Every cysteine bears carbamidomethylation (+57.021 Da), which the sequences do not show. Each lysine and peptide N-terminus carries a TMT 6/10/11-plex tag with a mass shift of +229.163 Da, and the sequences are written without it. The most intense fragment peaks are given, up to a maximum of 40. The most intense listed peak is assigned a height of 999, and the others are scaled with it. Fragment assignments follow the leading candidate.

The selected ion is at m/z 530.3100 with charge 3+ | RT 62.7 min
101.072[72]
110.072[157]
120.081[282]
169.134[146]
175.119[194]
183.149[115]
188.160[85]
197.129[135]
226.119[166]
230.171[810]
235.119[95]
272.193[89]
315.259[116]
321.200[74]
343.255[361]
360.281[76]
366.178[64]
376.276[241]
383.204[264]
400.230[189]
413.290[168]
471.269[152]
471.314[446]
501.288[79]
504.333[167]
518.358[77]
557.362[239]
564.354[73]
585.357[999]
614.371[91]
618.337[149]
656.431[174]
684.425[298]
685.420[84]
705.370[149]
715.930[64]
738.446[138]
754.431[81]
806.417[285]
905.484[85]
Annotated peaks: 175.119 (y1 +R), 400.230 (y3 +PQ), 471.269 (y4 +A), 618.337 (y5 +F), 705.370 (y6 +S), 806.417 (y7 +T), 905.484 (y8 +V), 343.255 (b1 +I), 471.314 (b2 +Q), 585.357 (b3 +N), 684.425 (b4 +V), 383.204 (y3-NH3), 315.259 (a1), 557.362 (a3), 656.431 (a4), 226.119 (internal-PQ), 101.072 (imm. Q), 120.081 (imm. F), 230.171 (cleaved tag)
Candidate peptides:
1. IQNVVTSFAPQR - fairly confident, 90%
Modifications: only the fixed ones | Share of listed intensity explained: 70% | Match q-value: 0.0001 | Protein: Laminin subunit beta-2 (Lamb2, Q61292) | Measured neutral mass: 1587.908 Da

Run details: The sample material stems from Mus musculus. Experimental condition: material: skeletal muscle. Cleavage enzyme: trypsin. Data acquired on Q Exactive HF.